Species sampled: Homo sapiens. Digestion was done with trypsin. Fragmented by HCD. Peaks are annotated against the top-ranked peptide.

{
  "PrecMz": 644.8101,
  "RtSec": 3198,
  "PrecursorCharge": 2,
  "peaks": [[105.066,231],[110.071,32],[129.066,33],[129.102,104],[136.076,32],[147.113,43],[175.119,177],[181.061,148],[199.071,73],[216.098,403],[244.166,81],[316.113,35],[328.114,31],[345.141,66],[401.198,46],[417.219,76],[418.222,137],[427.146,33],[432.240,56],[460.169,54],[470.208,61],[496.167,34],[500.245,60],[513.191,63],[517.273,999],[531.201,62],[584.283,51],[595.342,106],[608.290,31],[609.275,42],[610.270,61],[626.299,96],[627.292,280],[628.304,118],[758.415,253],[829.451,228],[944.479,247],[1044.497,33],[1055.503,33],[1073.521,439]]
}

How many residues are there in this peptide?
Its length is 12 residues.

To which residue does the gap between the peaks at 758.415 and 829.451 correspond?
Delta = 71.036; match: alanine (A) (residue mass 71.037).

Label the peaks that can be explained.
175.12 = y1 +R, 517.27 = y5, 758.42 = y7 +LQ, 829.45 = y8 +A, 944.48 = y9 +D, 1073.52 = y10 +E, 216.10 = b2 +SQ, 345.14 = b3 +E, 460.17 = b4 +D, 531.20 = b5 +A, 500.25 = y5-NH3, 628.30 = y6-NH3, 1055.50 = y10-H2O, 199.07 = b2-NH3, 328.11 = b3-NH3, 513.19 = b5-H2O, 316.11 = int(EDA)

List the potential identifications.
  SQEDALQPGSTR 0.99

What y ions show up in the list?
y1, y5, y7, y8, y9 and y10.

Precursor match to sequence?
Theory gives m/z 644.8100; the error is then +0.1 ppm.